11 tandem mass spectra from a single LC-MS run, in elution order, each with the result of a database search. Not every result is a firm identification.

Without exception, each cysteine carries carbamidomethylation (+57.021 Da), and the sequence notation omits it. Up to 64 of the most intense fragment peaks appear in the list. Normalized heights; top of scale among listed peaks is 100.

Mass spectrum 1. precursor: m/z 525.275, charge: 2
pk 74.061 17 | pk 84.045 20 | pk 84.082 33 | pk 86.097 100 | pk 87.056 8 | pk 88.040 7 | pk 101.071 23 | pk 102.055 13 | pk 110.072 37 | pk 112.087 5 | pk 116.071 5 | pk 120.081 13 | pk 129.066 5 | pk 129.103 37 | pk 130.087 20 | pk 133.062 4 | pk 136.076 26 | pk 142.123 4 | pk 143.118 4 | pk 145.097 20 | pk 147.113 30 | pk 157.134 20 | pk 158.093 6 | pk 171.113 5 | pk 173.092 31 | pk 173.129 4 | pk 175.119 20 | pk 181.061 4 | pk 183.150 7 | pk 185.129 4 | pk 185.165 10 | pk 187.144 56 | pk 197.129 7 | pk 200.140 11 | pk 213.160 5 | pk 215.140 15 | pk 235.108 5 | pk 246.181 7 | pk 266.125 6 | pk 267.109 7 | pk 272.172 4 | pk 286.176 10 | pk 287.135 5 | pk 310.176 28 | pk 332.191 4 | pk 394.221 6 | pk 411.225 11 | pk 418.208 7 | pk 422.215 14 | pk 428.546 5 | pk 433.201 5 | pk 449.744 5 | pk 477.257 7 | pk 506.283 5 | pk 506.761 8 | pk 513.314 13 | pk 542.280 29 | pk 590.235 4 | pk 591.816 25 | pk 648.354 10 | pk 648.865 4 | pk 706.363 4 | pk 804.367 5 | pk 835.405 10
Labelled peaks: 86.10 (imm(L/I)), 187.14 (a2), 129.10 (y1-18), 110.07 (imm(H)), 84.08 (imm(K-17)), 147.11 (y1), 84.05 (imm(E-18)), 130.09 (y1-17), 74.06 (a1), 215.14 (b2), 102.06 (imm(E)), 835.41 (y7), 246.18 (y2), 197.13 (b2-18), 418.21 (y7^2+), 804.37 (b7), 706.36 (y6)
What it could be:
  TIEGHHEVK	tentative, 55%

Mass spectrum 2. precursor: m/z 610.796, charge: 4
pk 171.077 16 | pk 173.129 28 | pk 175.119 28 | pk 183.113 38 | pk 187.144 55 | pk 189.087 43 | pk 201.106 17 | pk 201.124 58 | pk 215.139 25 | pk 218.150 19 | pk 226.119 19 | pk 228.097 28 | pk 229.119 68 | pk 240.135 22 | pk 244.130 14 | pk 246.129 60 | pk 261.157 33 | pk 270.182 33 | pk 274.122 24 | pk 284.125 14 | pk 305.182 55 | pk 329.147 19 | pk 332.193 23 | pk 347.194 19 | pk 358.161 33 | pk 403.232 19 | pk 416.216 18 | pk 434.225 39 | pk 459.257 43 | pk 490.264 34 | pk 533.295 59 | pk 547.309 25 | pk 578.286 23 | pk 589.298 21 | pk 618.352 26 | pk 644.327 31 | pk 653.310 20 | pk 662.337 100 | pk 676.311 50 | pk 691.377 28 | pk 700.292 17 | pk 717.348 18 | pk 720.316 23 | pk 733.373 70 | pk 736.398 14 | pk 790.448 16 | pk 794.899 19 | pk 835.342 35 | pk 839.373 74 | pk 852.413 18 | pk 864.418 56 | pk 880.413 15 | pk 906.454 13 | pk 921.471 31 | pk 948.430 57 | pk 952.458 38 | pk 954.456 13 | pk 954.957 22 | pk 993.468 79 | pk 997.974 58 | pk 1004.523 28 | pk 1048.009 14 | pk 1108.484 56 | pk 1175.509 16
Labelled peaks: 733.37 (y13^2+), 533.30 (y5), 201.12 (y2-17), 864.42 (y8), 434.23 (y4), 183.11 (a2), 954.96 (b17^2+ isotope), 589.30 (y11-18^2+), 347.19 (y3), 218.15 (y2), 416.22 (y4-18), 880.41 (b16-17^2+), 284.13 (int PAD), 954.46 (b17^2+)
What it could be:
  LN(-nh3)WPADHASNRAFIEAMVSEAK	doubtful, 25%
  LNWPADHASN(-nh3)RAFIEAMVSEAK	doubtful, 10%
The fragments leave the site open.

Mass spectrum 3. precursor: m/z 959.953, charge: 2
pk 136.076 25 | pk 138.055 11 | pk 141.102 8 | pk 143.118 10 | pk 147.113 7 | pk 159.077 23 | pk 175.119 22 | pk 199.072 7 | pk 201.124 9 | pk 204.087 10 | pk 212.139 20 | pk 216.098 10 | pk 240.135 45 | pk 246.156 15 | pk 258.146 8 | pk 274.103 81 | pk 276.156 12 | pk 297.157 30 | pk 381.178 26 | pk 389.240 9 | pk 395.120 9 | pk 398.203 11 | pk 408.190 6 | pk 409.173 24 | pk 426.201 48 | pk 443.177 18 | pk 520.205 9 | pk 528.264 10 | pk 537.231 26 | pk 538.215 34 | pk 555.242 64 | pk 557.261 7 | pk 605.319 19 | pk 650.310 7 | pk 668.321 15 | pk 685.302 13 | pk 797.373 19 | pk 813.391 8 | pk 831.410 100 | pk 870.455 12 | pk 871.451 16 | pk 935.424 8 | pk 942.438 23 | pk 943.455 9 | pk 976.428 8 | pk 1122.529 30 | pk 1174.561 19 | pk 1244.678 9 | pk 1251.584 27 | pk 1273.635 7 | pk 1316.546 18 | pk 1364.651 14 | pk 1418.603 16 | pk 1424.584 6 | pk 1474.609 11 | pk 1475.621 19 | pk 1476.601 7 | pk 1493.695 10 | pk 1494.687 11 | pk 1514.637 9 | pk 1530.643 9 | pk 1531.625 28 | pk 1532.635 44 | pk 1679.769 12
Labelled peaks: 831.41 (y7), 555.24 (b5), 426.20 (b4), 240.14 (b2), 538.22 (b5-17), 1122.53 (y9), 297.16 (b3), 1251.58 (y10), 537.23 (b5-18), 136.08 (imm(Y)), 409.17 (b4-17), 942.44 (b8-18), 212.14 (a2), 605.32 (y5), 797.37 (b7), 443.18 (int PESE), 668.32 (b6), 1364.65 (y11), 685.30 (int PESEIE), 1679.77 (y14), 276.16 (y2), 398.20 (a4), 1494.69 (y12 isotope), 1493.70 (y12), 1530.64 (b13), 389.24 (y3), 258.15 (y2-18), 813.39 (y7-18), 147.11 (y1), 650.31 (b6-18), 408.19 (b4-18)
What it could be:
  (+26)-VNGEEIEYQPESEIEK	tentative, 55%

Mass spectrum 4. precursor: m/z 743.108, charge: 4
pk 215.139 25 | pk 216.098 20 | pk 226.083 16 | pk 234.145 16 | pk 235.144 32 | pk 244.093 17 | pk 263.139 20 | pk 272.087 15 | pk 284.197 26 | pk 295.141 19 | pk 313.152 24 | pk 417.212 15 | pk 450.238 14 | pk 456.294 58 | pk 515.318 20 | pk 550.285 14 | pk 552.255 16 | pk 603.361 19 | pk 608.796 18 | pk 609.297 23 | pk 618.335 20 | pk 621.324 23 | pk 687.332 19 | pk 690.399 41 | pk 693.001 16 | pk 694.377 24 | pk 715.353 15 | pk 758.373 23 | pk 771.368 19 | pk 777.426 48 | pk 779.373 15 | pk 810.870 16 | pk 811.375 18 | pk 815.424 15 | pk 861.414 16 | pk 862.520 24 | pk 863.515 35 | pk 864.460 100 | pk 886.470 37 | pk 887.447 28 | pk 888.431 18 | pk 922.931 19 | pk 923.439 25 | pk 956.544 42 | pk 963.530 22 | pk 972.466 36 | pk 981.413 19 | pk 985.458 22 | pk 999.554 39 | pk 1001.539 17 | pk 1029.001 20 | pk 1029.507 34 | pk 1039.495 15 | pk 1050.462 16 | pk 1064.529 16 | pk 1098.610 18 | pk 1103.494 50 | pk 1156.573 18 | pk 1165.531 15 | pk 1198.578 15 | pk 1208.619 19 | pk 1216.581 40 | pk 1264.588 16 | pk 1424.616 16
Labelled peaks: 1103.49 (y10), 1216.58 (y11), 313.15 (b4-18), 758.37 (y7), 621.32 (y6), 609.30 (y11^2+ isotope), 687.33 (b7), 608.80 (y11^2+), 552.26 (y10^2+), 693.00 (y19^3+), 779.37 (y14^2+), 715.35 (y13^2+), 1165.53 (b22-17^2+), 1198.58 (y11-18), 550.29 (y5)
What it could be:
  AASTINEFGPGTTYQNVISEEHATSSQK picked at isotope +2	leaning, 80%
  AASTINEFGPGTTYQ(deam)NVISEEHATSSQK picked at isotope +1	doubtful, 5%
The extra dalton could be deamidation or an isotope peak.

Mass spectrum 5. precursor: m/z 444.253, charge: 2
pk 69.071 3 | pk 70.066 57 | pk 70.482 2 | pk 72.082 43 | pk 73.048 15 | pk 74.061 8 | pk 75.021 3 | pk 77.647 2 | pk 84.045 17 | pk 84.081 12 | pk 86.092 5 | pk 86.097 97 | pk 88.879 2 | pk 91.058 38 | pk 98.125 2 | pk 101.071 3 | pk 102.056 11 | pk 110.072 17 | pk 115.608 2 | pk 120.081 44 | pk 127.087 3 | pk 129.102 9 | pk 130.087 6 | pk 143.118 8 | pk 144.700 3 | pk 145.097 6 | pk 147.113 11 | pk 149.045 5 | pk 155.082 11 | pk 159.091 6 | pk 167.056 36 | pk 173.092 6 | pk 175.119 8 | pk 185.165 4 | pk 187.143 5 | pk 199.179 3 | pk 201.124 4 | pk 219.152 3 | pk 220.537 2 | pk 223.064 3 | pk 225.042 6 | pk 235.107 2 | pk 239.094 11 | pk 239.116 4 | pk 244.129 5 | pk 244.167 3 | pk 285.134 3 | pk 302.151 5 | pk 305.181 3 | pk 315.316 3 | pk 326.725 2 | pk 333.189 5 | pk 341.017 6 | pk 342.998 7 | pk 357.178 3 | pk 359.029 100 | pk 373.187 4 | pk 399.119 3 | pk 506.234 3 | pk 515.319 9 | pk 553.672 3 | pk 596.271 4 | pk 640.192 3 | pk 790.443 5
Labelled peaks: 86.10 (imm(L/I)), 70.07 (imm(P)), 120.08 (imm(F)), 84.08 (imm(K-17)), 155.08 (b2), 147.11 (y1), 515.32 (y5), 129.10 (y1-18), 130.09 (y1-17), 302.15 (b3), 790.44 (y8), 201.12 (y2-17), 373.19 (b4), 305.18 (y3), 127.09 (a2)
What it could be:
  PGFAPLSAK	tentative, 60%

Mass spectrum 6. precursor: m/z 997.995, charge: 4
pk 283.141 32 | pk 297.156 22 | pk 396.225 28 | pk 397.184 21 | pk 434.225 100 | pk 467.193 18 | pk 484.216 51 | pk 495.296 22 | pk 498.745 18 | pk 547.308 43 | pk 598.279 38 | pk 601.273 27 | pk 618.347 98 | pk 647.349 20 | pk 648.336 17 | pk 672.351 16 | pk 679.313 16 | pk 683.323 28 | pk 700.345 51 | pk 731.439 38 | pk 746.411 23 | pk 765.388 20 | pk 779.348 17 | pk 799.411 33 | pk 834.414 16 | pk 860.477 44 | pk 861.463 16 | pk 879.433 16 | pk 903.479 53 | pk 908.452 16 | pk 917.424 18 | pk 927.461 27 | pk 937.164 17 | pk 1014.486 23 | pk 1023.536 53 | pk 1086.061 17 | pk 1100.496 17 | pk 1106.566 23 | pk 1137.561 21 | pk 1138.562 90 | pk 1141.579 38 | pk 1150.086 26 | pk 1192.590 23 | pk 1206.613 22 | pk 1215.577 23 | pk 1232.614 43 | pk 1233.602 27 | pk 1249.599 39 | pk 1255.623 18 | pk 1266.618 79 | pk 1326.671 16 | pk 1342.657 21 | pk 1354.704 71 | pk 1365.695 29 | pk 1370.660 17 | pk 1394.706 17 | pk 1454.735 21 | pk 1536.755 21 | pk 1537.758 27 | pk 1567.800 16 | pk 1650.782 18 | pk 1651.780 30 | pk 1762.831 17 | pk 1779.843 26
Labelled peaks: 434.23 (y4), 618.35 (y6), 1138.56 (y10), 1266.62 (y11), 1023.54 (y9), 484.22 (int PANNS), 700.35 (b7), 860.48 (y8), 547.31 (y5), 1232.61 (b12), 1249.60 (y11-17), 731.44 (y7), 799.41 (b8), 283.14 (int PAN), 1651.78 (y15), 1365.70 (y12), 683.32 (b7-17), 396.23 (int PIAN), 1537.76 (y14 isotope), 927.46 (b9), 601.27 (b6), 1779.84 (y16), 1014.49 (b10), 1215.58 (b12-17), 495.30 (int PIANV), 397.18 (int PANN), 1137.56 (y21^2+), 1536.76 (y14), 1762.83 (y16-17), 1370.66 (y26-17^2+), 672.35 (a7)
What it could be:
  WAASGQVVQSFAPANNSPIANVQN(deam)GNVQDYEIAISEAK	fairly confident, 90%
Bonds covered: 19 of 37
Stretches of unproven order: W1-Q6, F11-A12, P13-S17, P18-V22, G25-N26, S35-K38

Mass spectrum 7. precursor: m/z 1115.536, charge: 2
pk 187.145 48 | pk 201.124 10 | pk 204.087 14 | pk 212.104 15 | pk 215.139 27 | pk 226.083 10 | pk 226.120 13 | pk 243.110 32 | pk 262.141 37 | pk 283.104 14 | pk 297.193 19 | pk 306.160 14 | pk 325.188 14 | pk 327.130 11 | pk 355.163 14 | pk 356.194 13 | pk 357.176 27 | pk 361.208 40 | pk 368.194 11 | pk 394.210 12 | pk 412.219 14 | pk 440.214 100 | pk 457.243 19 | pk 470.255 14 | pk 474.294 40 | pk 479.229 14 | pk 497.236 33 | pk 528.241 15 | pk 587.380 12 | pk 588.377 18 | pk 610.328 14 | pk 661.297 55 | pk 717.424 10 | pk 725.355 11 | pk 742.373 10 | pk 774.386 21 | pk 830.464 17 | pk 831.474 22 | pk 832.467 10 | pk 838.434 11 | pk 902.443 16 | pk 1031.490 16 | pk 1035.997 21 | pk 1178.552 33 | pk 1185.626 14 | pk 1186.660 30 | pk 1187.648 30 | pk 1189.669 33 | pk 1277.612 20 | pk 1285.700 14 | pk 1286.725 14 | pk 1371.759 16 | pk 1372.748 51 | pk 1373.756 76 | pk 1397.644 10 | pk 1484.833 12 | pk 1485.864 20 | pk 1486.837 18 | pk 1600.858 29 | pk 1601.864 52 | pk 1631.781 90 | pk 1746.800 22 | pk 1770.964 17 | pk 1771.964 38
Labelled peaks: 1631.78 (y13), 661.30 (y5), 1178.55 (y9), 1746.80 (y14), 1036.00 (y18^2+), 774.39 (y6), 1277.61 (y10), 1031.49 (y8), 902.44 (y7), 306.16 (y2)
What it could be:
  SAPGGIDPQEVFEQLPEEMR picked at isotope +1	confident, 99%
Bonds covered: 10 of 19
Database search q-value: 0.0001
Stretches of unproven order: S1-A2, P3-I6, P8-E10, P16-E18, M19-R20

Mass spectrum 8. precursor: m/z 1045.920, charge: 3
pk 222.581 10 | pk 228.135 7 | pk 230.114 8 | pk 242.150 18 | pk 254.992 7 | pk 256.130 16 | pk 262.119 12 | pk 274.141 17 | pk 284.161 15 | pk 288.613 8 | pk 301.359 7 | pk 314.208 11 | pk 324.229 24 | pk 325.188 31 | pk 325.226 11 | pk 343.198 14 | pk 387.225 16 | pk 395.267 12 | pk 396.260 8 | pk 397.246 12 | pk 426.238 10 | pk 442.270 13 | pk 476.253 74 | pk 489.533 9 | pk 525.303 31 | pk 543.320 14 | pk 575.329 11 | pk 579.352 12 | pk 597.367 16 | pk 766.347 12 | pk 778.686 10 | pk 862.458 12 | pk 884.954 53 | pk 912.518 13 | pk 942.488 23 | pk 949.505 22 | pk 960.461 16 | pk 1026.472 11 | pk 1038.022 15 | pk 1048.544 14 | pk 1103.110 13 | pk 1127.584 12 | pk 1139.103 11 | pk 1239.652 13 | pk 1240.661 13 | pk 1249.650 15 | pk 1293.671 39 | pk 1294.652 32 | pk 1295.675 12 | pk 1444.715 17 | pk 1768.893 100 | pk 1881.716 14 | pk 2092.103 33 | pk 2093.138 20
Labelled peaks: 1768.89 (y16), 476.25 (y4), 884.95 (y16^2+), 2092.10 (y19), 325.19 (int IPN), 525.30 (b5-18), 324.23 (int LPI), 242.15 (int LQ), 1444.72 (y13), 274.14 (int TTA), 256.13 (int TTA-18), 387.23 (int ITTA), 543.32 (b5), 343.20 (int LQT), 442.27 (b4), 1239.65 (y23^2+), 1103.11 (y20^2+), 912.52 (b9-17), 395.27 (int ALPI), 1127.58 (y10), 314.21 (b3), 575.33 (y5), 426.24 (int PNLT), 230.11 (y4-17^2+), 228.14 (int NL)
What it could be:
  SLLQTITTALPIIPNLTESHSLSQVPTMK picked at isotope +2	fairly confident, 90%
Bonds covered: 11 of 28
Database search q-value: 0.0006
Stretches of unproven order: S1-L3, T7-A9, P11-I13, P14-L16, T17-S19, H20-Q24, P26-K29

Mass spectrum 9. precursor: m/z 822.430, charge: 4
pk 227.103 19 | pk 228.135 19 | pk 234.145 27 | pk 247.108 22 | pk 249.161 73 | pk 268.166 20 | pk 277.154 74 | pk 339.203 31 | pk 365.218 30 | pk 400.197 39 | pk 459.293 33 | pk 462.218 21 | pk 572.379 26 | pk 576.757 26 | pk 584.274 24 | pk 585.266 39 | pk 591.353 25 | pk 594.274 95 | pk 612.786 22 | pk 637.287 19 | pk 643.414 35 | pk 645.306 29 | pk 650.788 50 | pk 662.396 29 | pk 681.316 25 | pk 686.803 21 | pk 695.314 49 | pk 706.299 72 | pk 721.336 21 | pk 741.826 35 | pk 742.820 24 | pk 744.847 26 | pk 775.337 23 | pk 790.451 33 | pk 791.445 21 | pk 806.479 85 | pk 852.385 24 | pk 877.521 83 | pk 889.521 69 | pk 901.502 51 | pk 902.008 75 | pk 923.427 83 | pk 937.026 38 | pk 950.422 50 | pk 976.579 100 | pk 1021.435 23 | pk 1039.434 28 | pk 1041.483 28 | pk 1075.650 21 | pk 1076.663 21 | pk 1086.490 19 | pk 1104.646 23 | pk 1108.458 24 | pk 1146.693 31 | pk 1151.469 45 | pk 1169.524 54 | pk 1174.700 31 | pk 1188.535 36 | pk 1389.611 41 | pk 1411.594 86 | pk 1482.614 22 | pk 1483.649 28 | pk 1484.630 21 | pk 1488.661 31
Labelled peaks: 976.58 (y9), 806.48 (y7), 877.52 (y8), 643.41 (y6), 459.29 (y4), 1146.69 (y11), 572.38 (y5), 1075.65 (y10)
What it could be:
  AVTYLEKHLDEVSGNAYTM(ox)AVVAYALQLAK picked at isotope +2	leaning, 80%
  AVTYLEKHLDEVSGN(deam)AYTM(ox)AVVAYALQLAK picked at isotope +1	doubtful, 5%
The extra dalton could be deamidation or an isotope peak.

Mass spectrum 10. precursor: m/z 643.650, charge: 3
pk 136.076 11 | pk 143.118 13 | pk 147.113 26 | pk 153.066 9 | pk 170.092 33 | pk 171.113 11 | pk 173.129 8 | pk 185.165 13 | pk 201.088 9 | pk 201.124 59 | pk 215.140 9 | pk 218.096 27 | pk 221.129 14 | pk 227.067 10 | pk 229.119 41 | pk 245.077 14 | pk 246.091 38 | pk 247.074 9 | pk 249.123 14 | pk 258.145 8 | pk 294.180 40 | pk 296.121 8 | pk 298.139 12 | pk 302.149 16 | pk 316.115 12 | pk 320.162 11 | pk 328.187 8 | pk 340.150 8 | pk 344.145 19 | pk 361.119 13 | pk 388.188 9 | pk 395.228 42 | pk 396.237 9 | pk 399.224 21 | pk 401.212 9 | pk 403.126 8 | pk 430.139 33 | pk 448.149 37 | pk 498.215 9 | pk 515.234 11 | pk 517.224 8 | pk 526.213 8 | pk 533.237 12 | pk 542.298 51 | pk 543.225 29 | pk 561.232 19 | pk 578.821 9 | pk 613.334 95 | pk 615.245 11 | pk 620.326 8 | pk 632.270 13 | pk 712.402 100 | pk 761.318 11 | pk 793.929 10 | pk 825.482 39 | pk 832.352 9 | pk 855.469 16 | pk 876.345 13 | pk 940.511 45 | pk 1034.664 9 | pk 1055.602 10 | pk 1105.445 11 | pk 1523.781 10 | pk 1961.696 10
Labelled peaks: 712.40 (y6), 613.33 (y5), 201.12 (int SI), 542.30 (y4), 940.51 (y8), 395.23 (y3), 229.12 (int DL), 294.18 (y2), 825.48 (y7), 246.09 (b2), 448.15 (b4), 430.14 (b4-18), 543.23 (b5-18), 218.10 (a2), 147.11 (y1), 399.22 (int DIVA), 561.23 (b5), 344.15 (int DLD), 302.15 (int AFT-18), 221.13 (int FT-28), 245.08 (int ED), 249.12 (int FT), 876.35 (b8), 361.12 (b3), 632.27 (b6), 143.12 (int VA-28), 316.12 (int AED), 533.24 (a5), 615.25 (b6-17), 761.32 (b7), 320.16 (int AFT), 171.11 (int VA), 227.07 (int ED-18), 247.07 (int MD), 201.09 (int AE), 328.19 (int DIV), 173.13 (int SI-28)
What it could be:
  NMDSIAEDLDIVAFTFK	confident, 99%
Bonds covered: 15 of 16
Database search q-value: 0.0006
Stretches of unproven order: N1-M2

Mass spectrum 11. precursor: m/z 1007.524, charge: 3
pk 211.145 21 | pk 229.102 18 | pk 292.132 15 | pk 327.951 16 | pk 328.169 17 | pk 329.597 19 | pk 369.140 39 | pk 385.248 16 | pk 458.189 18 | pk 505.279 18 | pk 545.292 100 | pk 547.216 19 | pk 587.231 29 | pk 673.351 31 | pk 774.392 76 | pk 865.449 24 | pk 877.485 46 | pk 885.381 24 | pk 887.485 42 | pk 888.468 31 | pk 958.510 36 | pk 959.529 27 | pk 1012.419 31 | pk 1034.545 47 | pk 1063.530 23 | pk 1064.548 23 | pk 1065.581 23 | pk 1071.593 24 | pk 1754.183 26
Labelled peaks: 545.29 (y4), 774.39 (y6), 887.49 (y7), 958.51 (y8), 673.35 (y5), 885.38 (b9-18), 1071.59 (y9)
What it could be:
  ATDSNLDSVSLAYQQILELALTQPCLR picked at isotope +1	tentative, 60%

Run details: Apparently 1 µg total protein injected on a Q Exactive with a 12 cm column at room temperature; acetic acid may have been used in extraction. Digestion protease: trypsin. Fragment ions were generated by HCD.